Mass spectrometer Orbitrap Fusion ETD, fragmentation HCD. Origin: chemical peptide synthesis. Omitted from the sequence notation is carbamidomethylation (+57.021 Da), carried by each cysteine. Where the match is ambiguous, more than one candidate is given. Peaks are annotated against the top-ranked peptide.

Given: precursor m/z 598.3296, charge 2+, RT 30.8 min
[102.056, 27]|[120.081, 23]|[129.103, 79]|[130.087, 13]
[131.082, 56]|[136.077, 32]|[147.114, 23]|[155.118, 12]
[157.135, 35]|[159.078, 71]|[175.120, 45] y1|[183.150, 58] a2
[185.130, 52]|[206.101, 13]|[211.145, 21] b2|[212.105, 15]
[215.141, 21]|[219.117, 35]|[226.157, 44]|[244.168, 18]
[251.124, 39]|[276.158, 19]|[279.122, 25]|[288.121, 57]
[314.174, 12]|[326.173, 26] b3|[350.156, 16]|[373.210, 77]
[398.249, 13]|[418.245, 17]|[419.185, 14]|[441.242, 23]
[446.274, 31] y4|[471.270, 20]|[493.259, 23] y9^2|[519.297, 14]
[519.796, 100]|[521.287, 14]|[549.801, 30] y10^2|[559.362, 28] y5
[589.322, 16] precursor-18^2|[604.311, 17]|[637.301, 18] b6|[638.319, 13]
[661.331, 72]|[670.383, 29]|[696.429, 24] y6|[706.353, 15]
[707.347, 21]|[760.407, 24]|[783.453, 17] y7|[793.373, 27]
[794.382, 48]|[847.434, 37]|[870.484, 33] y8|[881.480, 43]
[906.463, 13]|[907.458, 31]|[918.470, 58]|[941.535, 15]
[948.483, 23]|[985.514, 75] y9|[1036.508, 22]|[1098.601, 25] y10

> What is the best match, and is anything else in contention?
#1 PLDSSHIASIR	0.99

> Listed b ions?
b2, b3 and b6.

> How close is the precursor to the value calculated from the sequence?
The mass error is +7.5 ppm, as the calculated m/z is 598.3251.

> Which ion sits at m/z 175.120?
You are looking at y1 at m/z 175.120, which corresponds to the last residue (R), charge 1+.